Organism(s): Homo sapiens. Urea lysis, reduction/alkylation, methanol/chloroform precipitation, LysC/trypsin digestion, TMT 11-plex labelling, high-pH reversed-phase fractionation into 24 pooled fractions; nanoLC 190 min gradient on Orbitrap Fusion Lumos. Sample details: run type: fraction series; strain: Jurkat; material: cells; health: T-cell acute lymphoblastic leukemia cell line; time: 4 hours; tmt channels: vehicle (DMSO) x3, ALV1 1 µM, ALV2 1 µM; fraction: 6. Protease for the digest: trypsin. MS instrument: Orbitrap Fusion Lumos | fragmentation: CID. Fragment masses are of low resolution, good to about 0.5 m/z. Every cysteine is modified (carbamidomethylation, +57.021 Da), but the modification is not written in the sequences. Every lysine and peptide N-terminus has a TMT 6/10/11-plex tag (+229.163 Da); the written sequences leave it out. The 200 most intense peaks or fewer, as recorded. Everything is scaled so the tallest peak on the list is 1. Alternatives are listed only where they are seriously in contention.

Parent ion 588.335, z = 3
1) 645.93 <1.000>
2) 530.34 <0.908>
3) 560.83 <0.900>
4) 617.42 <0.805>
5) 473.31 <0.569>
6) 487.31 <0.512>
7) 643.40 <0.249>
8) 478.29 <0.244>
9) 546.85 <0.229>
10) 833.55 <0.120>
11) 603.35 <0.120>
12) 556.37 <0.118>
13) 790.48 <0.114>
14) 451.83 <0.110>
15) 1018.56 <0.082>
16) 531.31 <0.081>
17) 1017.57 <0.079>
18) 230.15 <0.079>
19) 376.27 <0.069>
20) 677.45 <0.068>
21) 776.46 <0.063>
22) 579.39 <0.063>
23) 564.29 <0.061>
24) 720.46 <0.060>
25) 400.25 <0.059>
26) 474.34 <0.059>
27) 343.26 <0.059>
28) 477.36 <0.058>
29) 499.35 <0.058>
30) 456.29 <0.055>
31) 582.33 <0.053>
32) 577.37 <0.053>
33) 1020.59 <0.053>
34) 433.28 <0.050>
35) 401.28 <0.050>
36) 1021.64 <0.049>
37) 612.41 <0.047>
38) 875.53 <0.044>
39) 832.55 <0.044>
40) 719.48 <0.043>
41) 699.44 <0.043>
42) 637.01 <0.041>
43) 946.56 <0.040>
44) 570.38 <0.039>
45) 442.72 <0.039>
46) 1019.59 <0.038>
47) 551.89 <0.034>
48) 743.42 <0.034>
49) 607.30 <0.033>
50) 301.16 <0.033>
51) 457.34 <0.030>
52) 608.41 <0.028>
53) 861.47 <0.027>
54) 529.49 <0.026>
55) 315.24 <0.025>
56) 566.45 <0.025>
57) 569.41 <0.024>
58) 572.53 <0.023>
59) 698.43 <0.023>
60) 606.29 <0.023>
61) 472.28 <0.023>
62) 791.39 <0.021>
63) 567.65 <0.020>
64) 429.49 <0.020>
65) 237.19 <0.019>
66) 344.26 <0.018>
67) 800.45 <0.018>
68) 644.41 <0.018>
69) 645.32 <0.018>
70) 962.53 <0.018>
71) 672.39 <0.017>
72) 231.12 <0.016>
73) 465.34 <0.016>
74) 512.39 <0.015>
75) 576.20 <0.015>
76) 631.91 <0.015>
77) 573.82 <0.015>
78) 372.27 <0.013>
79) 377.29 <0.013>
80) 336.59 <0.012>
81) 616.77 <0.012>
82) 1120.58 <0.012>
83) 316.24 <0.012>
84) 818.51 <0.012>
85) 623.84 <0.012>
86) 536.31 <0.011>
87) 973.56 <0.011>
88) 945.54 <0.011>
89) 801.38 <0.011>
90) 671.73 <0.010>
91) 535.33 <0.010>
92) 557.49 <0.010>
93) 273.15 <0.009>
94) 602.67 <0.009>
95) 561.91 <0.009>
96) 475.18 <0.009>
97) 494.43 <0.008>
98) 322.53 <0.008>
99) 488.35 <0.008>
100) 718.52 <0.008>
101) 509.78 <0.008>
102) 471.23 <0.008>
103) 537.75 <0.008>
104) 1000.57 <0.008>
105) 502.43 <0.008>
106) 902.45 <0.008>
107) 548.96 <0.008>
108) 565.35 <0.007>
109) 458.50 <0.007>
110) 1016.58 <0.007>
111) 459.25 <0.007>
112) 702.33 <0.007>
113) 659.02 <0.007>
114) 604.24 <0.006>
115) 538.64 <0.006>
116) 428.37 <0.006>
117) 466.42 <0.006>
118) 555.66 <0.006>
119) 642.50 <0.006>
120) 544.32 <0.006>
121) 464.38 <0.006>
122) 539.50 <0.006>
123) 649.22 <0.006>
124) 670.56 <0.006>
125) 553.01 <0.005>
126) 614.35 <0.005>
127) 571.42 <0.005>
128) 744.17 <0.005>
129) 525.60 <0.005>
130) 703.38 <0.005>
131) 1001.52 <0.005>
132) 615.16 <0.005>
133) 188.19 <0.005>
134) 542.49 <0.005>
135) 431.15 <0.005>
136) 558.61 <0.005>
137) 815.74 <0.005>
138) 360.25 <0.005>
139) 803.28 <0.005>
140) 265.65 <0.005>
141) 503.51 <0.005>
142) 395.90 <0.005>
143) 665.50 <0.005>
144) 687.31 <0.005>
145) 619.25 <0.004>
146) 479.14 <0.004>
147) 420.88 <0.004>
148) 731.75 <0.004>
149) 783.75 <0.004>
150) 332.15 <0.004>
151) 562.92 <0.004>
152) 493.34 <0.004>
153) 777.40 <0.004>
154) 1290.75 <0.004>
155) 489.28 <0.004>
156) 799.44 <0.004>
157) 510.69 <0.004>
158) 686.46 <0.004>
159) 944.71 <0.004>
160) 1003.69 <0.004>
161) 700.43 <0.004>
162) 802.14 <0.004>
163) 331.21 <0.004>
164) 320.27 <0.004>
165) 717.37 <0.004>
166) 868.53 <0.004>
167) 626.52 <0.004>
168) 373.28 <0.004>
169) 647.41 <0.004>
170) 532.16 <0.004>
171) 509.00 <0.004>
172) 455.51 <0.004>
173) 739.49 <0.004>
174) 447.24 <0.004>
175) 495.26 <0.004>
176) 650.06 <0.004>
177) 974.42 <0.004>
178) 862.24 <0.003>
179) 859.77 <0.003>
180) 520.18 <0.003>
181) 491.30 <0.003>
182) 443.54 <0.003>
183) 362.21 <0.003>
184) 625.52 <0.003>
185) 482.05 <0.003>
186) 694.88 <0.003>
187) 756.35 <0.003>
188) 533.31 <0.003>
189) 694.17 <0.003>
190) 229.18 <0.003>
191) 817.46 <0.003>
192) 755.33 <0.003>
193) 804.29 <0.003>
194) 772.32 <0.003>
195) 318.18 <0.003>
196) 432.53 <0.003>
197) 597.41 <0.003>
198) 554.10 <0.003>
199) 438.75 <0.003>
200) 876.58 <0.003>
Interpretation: FGTHETAFLGPK
Conf.: very strong
Other possibilities: none in contention
Formula: C77[13C]8H129N17[15N]2O21
Cleavages seen: 6 of 11
Specificity: one end was not made by the enzyme
Residues the ladder does not order: F1-T6
Peaks accounted for: 376.27 y1 | 473.31 y2 | 530.34 y3 | 643.40 y4 | 790.48 y5 | 861.47 y6 | 451.83 b6^2 | 487.31 b7^2 | 560.83 b8^2 | 617.42 b9^2 | 645.93 b10^2 | 456.29 y2-NH3 | 442.72 b6-H2O^2 | 478.29 b7-H2O^2 | 377.29 y1+i | 474.34 y2+i | 531.31 y3+i | 644.41 y4+i | 791.39 y5+i